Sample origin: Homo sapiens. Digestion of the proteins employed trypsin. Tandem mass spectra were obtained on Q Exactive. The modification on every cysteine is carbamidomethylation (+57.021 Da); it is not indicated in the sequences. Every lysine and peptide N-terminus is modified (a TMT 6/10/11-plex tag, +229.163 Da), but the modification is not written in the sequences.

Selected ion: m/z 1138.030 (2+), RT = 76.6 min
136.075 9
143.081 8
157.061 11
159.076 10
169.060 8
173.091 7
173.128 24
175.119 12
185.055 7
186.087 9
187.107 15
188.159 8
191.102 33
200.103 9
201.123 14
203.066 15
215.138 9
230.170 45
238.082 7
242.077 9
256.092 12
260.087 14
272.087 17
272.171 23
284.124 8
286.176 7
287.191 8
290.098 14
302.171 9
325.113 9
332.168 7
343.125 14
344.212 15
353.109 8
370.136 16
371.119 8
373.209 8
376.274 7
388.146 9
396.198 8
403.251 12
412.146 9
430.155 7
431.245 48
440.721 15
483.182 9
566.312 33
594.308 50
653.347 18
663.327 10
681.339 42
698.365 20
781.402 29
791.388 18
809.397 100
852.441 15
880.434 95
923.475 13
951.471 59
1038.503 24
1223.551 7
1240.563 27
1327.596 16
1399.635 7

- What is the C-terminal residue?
  The residue is alanine (A).

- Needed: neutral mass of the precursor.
  The m/z less the proton mass (1.00728), all multiplied by 2, is 2274.045 Da.

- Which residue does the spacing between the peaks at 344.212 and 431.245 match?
  The match is serine (S): gap 87.033, residue mass 87.032.

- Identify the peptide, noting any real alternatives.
  GGSYSQAASSN(deam)SAQGSDVSLTA, near certain

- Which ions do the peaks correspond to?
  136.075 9 imm. Y
143.081 8 internal AA
157.061 11 none
159.076 10 internal AS
169.060 8 none
173.091 7 y2-H2O
173.128 24 internal SL-CO
175.119 12 none
185.055 7 internal SN(deam)-H2O
186.087 9 internal QG
187.107 15 internal VS
188.159 8 none
191.102 33 y2
200.103 9 internal QA
201.123 14 internal SL
203.066 15 internal SN(deam)
215.138 9 internal LT
230.170 45 cleaved tag
238.082 7 none
242.077 9 internal GSD-H2O
256.092 12 none
260.087 14 internal GSD
272.087 17 internal SSN(deam)-H2O
272.171 23 none
284.124 8 none
286.176 7 y3-H2O
287.191 8 b1
290.098 14 internal SSN(deam)
302.171 9 internal SLT
325.113 9 none
332.168 7 none
343.125 14 none
344.212 15 b2
353.109 8 none
370.136 16 none
371.119 8 none
373.209 8 y4-H2O
376.274 7 none
388.146 9 internal QGSD
396.198 8 none
403.251 12 a3
412.146 9 none
430.155 7 none
431.245 48 b3
440.721 15 none
483.182 9 none
566.312 33 a4
594.308 50 b4
653.347 18 a5
663.327 10 b5-H2O
681.339 42 b5
698.365 20 none
781.402 29 a6
791.388 18 b6-H2O
809.397 100 b6
852.441 15 a7
880.434 95 b7
923.475 13 a8
951.471 59 b8
1038.503 24 b9
1223.551 7 none
1240.563 27 b11
1327.596 16 b12
1399.635 7 none

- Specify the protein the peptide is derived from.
  Putative HLA class I histocompatibility antigen, alpha chain H (HLA-H, P01893), residues 341 to 362.